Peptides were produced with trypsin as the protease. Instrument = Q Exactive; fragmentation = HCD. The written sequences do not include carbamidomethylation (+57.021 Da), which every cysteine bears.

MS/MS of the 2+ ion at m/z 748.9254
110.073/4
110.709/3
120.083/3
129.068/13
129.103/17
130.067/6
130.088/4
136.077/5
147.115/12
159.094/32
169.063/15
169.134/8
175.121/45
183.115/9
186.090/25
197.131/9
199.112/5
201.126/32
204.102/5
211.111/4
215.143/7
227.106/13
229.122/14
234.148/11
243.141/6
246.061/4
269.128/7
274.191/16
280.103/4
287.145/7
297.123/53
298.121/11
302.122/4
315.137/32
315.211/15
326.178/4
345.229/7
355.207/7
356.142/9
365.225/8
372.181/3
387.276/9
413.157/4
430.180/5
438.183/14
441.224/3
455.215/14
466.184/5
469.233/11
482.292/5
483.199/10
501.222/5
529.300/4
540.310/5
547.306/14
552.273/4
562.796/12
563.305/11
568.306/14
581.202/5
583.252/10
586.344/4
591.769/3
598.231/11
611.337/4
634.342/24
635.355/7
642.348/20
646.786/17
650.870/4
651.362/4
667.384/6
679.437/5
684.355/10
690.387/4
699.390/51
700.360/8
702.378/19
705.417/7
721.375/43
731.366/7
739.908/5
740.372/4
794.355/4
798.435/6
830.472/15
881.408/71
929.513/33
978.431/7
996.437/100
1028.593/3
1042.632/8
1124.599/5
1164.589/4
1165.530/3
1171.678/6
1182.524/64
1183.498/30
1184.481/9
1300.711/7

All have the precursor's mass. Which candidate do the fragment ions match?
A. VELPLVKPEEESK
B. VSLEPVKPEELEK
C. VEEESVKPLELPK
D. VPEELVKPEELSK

D, sequence VPEELVKPEELSK. Matched b and y ions stand at 4 for A, 3 for B, 3 for C and 12 for D.

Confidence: 0.99
Matched peaks: 147.115 is y1, 234.148 is y2, 702.378 is y6, 830.472 is y7, 1042.632 is y9, 1171.678 is y10, 586.344 is y10^2, 1300.711 is y11, 650.870 is y11^2, 699.390 is y12^2, 197.131 is b2, 326.178 is b3, 455.215 is b4, 568.306 is b5, 667.384 is b6, 129.103 is y1-18, 130.088 is y1-17, 642.348 is y11-17^2, 690.387 is y12-18^2, 169.134 is a2, 540.310 is a5